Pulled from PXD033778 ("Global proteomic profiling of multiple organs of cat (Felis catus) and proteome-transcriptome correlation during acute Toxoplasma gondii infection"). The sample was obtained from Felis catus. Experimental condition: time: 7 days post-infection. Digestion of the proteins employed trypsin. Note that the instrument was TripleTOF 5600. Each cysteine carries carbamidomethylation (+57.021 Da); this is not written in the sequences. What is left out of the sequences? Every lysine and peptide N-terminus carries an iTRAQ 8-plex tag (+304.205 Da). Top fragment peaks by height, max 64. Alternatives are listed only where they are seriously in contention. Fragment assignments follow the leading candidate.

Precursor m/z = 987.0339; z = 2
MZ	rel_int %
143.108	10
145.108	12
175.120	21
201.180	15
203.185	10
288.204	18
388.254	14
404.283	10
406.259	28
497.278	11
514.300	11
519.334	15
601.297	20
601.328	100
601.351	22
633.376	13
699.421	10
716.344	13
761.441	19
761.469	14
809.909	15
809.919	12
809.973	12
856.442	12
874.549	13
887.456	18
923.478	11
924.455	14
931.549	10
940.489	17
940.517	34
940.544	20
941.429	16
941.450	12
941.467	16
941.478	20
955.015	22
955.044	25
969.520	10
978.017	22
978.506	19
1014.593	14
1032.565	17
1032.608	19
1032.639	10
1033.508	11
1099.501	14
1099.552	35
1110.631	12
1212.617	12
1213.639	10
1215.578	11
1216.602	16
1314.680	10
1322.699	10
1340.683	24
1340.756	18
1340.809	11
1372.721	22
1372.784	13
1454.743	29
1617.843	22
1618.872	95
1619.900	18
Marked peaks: 175.120 = y1+ | 288.204 = y2+ | 514.300 = y4+ | 601.328 = y5+ | 716.344 = y6+ | 941.467 = y8+ | 1099.552 = y10+ | 1212.617 = y11+ | 1340.683 = y12+ | 1454.743 = y13+ | 406.259 = b1+ | 633.376 = b3+ | 761.441 = b4+ | 931.549 = b6+ | 1032.608 = b7+ | 1372.721 = b10+ | 497.278 = y4-NH3+ | 924.455 = y8-NH3+ | 1014.593 = b7-H2O+ | 978.017 = parent-H2O++ | 978.506 = parent-NH3++
Assignment: TLNQLGTPQDSPELR
Confidence: almost certain, 99%
Modified residues: only the fixed ones
Calculated monoisotopic mass: 1972.0532 Da
Error: +0.0 ppm
Intensity explained: 39%
Protein match: Syntaxin-7 (STX7, A0ABI7XL53)
Position in protein: 62-76
Species: Felis catus